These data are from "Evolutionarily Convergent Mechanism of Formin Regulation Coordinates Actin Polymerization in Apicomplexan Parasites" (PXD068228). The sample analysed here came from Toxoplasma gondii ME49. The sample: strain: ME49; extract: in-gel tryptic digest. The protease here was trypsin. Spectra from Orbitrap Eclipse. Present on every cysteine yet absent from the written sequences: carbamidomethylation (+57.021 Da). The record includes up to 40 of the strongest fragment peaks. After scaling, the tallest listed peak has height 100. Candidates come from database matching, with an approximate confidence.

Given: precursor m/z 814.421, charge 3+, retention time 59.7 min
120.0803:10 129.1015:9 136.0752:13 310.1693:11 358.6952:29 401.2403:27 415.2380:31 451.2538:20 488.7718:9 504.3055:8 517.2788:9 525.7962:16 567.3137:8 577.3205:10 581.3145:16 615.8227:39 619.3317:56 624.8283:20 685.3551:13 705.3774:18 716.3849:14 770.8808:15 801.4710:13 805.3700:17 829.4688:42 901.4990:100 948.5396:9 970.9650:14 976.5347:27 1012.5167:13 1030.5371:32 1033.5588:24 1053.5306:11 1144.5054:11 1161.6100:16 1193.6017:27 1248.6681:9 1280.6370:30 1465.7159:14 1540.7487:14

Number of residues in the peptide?
Number of residues: 21.

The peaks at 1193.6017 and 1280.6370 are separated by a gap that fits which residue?
A gap of 87.0353 fits serine (S), residue mass 87.0320.

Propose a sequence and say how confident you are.
RPIHDPIFGQSYEPVQETTVK 0.99

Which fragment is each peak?
y5 = 577.3205 | y6 = 705.3774 | y8 = 901.4990 | y8(2+) = 451.2538 | y9 = 1030.5371 | y10 = 1193.6017 | y11 = 1280.6370 | y13 = 1465.7159 | b4 = 504.3055 | b5 = 619.3317 | b5(2+) = 310.1693 | b6 = 716.3849 | b6(2+) = 358.6952 | b7 = 829.4688 | b7(2+) = 415.2380 | b8 = 976.5347 | b8(2+) = 488.7718 | b9 = 1033.5588 | b9(2+) = 517.2788 | b10 = 1161.6100 | b10(2+) = 581.3145 | b11(2+) = 624.8283 | b13 = 1540.7487 | b13(2+) = 770.8808 | y1-H2O = 129.1015 | b11-H2O(2+) = 615.8227 | a7 = 801.4710 | a8 = 948.5396 | imm(F) = 120.0803 | imm(Y) = 136.0752

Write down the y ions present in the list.
y5, y6, y8, y9, y10, y11 and y13.

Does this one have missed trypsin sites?
Missed cleavages: none.